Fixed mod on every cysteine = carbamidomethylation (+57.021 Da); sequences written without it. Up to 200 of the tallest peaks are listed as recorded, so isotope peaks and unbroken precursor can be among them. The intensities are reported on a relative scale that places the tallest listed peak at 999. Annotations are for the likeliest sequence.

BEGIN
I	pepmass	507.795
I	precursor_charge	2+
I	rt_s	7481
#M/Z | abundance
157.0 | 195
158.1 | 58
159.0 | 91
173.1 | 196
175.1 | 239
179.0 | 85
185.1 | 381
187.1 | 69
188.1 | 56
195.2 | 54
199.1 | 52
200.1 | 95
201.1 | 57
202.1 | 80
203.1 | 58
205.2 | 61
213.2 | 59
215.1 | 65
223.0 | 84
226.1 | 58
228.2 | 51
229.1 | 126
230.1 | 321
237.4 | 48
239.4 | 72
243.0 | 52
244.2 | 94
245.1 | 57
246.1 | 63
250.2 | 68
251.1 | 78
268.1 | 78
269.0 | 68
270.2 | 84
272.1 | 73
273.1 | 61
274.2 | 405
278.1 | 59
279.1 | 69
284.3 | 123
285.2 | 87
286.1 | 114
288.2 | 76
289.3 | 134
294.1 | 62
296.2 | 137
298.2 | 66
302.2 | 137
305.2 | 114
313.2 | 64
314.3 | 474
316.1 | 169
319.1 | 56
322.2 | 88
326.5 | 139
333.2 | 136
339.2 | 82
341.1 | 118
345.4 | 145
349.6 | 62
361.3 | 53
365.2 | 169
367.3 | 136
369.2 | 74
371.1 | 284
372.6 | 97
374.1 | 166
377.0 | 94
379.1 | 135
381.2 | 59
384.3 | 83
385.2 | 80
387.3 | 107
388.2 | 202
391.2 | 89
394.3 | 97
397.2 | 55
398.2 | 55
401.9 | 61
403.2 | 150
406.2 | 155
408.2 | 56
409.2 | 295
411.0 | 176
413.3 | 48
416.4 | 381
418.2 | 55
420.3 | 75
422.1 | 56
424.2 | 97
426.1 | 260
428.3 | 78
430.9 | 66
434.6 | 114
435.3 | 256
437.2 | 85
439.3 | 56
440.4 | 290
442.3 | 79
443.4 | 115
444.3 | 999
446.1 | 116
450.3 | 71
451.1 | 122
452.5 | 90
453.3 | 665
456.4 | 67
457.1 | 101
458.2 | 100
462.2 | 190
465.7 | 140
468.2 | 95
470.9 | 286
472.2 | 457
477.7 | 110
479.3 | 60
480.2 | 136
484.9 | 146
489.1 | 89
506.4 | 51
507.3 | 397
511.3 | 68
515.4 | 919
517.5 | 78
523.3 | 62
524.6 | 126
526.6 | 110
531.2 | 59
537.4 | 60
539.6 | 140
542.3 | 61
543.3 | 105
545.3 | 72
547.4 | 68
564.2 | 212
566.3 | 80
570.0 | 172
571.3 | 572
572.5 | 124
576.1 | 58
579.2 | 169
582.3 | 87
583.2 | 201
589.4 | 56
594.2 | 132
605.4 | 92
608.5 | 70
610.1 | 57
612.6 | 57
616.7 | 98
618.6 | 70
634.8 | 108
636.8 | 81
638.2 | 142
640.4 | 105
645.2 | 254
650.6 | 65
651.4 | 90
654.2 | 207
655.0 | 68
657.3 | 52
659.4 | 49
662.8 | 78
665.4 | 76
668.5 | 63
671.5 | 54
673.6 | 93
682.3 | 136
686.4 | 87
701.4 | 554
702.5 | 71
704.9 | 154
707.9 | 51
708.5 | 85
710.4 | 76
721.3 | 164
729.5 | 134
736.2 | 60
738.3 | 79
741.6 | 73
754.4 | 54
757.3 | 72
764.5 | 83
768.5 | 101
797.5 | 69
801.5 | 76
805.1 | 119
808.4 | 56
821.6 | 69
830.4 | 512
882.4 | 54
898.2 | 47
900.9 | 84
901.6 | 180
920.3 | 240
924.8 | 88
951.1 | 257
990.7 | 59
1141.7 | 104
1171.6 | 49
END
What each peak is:
444.3,y4
515.4,y5
571.3,b5
701.4,y6
830.4,y7
314.3,b3
274.2,y2
185.1,b2
175.1,y1
157.0,a2 or y1-H2O
901.6,y8
296.2,b3-H2O
286.1,a3
387.3,y3
159.0,imm W
369.2,y3-H2O
702.5,y6 13C
Assignment: LAQ[+0.9840]WAGLVR (high)
Monoisotopic mass: 1013.5658 Da
Explained intensity: 23%
Source protein: 40S ribosomal protein S12 (CGC20_17345, A0A3S5H6N5)
Location: 97-105
Taxon: Leishmania donovani

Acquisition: Sample origin: Leishmania donovani. Protein cleavage by trypsin. Acquisition was done on LTQ Orbitrap Velos. Fragment tolerance: 0.5 m/z.